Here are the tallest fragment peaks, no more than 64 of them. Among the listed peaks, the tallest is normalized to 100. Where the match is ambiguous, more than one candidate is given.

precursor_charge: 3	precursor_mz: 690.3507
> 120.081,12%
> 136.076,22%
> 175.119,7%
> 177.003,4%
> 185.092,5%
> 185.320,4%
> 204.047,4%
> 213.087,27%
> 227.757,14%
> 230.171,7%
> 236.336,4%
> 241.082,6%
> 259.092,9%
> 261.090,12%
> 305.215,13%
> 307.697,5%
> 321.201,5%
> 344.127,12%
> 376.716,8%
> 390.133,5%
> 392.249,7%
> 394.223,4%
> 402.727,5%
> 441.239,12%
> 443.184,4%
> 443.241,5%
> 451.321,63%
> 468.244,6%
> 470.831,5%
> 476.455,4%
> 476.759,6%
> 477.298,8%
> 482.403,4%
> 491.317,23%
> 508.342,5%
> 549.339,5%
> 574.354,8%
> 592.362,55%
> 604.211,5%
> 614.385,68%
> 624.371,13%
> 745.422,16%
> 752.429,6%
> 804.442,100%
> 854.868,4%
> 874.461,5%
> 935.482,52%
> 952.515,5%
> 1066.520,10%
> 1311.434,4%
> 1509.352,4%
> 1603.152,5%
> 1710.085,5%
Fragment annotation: imm Y at 136.076, internal-PD-CO at 185.092, internal-PD at 213.087, internal-EE-H2O at 241.082, internal-EE at 259.092, internal-ME at 261.090, intact tag at 305.215, y2 2+ at 307.697, internal-PDM at 344.127, internal-MEE at 390.133, b1 at 392.249, y1 at 451.321, b2 at 491.317, b3-H2O at 574.354, b3 at 592.362, internal-PDMME at 604.211, y2 at 614.385, y3 at 745.422, b5 at 804.442, y4 at 874.461, b6 at 935.482, b7 at 1066.520
What it could be:
1. (tmtpro)-SVTPDMMEEMYK(tmtpro) - 90%
Mods: a TMTpro tag on the N-terminus and a TMTpro tag on K12
Chemical formula: C77[13C]14H147N15[15N]4O28S3
Theoretical neutral mass: 2068.0176 Da
Share of listed intensity explained: 74%
Cleavages seen: 10 of 11
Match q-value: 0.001
Protein: Large ribosomal subunit protein uL18 (RPL5, P46777)
Order taken from the database: P4-D5

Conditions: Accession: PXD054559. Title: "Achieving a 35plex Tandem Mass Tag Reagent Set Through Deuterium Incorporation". Sample source (organism): Homo sapiens. Recorded for this sample: material: cells. Proteolytic enzyme: trypsin. Fragmentation type: HCD.